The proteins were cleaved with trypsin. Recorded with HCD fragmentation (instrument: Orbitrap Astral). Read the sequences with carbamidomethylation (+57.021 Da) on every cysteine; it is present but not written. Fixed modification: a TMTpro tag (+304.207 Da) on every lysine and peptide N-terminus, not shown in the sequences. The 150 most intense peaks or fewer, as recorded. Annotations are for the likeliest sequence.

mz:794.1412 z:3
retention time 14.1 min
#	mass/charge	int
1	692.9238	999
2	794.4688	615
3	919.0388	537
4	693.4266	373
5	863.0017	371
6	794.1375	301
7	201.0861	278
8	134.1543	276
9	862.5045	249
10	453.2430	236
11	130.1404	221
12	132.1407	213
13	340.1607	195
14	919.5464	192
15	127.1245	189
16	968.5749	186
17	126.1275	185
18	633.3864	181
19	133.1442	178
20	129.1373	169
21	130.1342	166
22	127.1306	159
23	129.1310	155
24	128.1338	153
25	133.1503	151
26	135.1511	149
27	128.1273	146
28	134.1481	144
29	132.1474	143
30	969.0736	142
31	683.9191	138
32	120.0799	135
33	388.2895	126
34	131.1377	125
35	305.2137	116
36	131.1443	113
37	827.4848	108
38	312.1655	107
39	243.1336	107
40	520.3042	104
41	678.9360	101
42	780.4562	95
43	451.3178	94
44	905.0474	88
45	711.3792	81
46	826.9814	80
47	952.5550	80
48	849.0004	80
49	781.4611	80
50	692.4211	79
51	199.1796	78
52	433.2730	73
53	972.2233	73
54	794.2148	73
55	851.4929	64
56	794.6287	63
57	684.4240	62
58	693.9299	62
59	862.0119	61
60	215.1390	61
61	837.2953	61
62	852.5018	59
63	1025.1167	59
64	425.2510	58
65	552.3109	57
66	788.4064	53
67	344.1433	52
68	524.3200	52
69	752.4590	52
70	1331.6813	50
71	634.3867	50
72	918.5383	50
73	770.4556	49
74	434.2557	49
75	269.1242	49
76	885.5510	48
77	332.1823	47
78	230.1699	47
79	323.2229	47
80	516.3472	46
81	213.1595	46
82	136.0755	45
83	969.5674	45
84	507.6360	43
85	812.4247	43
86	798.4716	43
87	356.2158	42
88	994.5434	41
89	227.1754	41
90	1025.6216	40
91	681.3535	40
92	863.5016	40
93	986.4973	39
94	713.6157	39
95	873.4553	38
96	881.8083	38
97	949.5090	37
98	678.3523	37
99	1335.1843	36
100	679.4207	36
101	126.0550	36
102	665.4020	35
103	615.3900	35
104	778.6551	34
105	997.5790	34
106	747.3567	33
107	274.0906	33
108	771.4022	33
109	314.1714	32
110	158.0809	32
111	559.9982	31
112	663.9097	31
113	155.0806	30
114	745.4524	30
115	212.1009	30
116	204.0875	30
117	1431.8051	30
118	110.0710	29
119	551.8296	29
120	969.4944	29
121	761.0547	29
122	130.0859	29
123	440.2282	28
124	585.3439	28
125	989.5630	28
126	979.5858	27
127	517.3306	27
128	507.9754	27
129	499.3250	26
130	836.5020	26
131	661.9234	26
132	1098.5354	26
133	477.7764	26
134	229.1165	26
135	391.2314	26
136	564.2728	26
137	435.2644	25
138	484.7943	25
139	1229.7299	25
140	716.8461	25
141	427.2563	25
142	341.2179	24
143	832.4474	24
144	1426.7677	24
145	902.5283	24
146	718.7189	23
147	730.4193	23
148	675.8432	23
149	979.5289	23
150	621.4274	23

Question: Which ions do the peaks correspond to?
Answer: 692.92 = b7++, 794.47 = p+++ iso1, 919.04 = b13++, 693.43 = b7++ iso1, 863.00 = b12++ iso1, 794.14 = p+++, 201.09 = y2-H2O+, 134.15 = tag reporter, 862.50 = b12++, 453.24 = int. PGGGAL, 130.14 = tag reporter, 132.14 = tag reporter, 340.16 = int. PGGGA, 919.55 = b13++ iso1, 127.12 = tag reporter, 968.57 = b14++, 126.13 = tag reporter, 633.39 = b3+, 133.14 = tag reporter, 129.14 = tag reporter, 130.13 = tag reporter, 127.13 = tag reporter, 129.13 = tag reporter, 128.13 = tag reporter, 133.15 = tag reporter, 135.15 = tag reporter, 128.13 = tag reporter, 134.15 = tag reporter, 132.15 = tag reporter, 969.07 = b14++ iso1, 683.92 = b7-H2O++, 120.08 = Imm-F, 131.14 = tag reporter, 305.21 = whole tag, 131.14 = tag reporter, 827.48 = b11++ iso1, 243.13 = int. LE, 520.30 = b2+, 780.46 = b4+, 826.98 = b11++, 781.46 = b4+ iso1, 199.18 = int. LL-CO, 433.27 = b1+, 851.49 = b5+, 684.42 = b7-H2O++ iso1, 693.93 = b7++ iso2, 215.14 = int. LE-CO, 852.50 = b5+ iso1, 1025.12 = b15++, 752.46 = a4+, 634.39 = b3+ iso1, 269.12 = int. PGGG, 332.18 = y3+, 213.16 = int. LV, 969.57 = b14++ iso2, 798.47 = b10++, 356.22 = int. LLE, 227.18 = int. LL, 1025.62 = b15++ iso1, 863.50 = b12++ iso2, 314.17 = y3-H2O+, 155.08 = int. PG, 212.10 = int. PGG, 427.26 = y4-H2O+, 341.22 = int. GALV

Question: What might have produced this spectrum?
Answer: QSLFATKPGGGALVLLEA
Confidence in the match: very high, 99%

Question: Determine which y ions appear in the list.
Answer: y3.

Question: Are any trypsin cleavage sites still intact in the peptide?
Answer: None present.

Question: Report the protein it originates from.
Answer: N-acetylgalactosamine kinase (GALK2, Q01415), residues 441 to 458.

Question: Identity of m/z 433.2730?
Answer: It is b1+ at m/z 433.2730: the first residue (Q), charge 1+.